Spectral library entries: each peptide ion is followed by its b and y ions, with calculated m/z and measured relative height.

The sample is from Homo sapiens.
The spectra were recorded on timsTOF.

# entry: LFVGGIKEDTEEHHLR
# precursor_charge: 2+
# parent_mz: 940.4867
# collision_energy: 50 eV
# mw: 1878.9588
m/e;Abundance;Annotation
261.160;64;b2
288.203;49;y2
360.228;19;b3
417.250;50;b4
425.262;88;y3
474.271;60;b5
562.321;88;y4
587.355;8;b6
691.363;65;y5
715.450;19;b7
820.406;19;y6
844.493;59;b8
921.454;100;y7
959.520;86;b9
1036.481;43;y8
1060.567;21;b10
1165.523;66;y9
1189.610;16;b11
1293.618;42;y10
1318.652;14;b12
1406.702;7;y11
1455.711;9;b13
1463.724;7;y12
1520.745;29;y13
1619.814;10;y14

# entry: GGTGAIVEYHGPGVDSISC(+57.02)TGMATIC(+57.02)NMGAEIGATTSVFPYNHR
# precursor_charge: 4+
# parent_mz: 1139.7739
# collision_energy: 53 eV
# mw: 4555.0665
m/e;Abundance;Annotation
556.309;69;b7
648.323;41;b14²⁺
675.333;58;y12²⁺
686.337;56;y5
805.894;60;b17²⁺
831.915;59;y15²⁺
833.405;43;y6
849.410;37;b18²⁺
860.426;52;y16²⁺
932.474;35;y7
1008.460;46;b21²⁺
1019.506;33;y8
1042.495;19;b11
1062.983;46;y19²⁺
1120.553;100;y9
1349.660;18;y12
1610.781;9;b17

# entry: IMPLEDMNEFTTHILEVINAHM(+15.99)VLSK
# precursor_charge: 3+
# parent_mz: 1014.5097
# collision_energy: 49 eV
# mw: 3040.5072
m/e;Abundance;Annotation
234.145;57;y2
342.185;28;b3
446.297;100;y4
593.333;43;y5
699.338;14;b6
730.392;46;y6
801.429;25;y7
836.889;41;b14²⁺
893.431;19;b15²⁺
915.472;35;y8
1007.487;78;b17²⁺
1028.556;30;y9
1049.554;52;y18²⁺
1106.575;59;y19²⁺
1229.609;35;y21²⁺
1350.672;48;y23²⁺
1369.751;50;y12

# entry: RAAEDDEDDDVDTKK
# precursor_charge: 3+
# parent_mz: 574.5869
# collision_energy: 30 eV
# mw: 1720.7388
m/e;Abundance;Annotation
228.146;31;b2
275.208;65;y2
299.183;22;b3
376.255;57;y3
428.225;11;b4
451.678;49;b8²⁺
491.282;35;y4
509.191;45;b9²⁺
532.741;39;y9²⁺
543.252;95;b5
590.254;61;y10²⁺
590.351;53;y5
647.768;40;y11²⁺
658.279;100;b6
705.378;89;y6
787.322;49;b7
788.324;11;b14²⁺
820.405;66;y7
902.349;55;b8
935.432;84;y8
1017.376;45;b9
1064.474;10;y9
1132.402;33;b10
1179.501;12;y10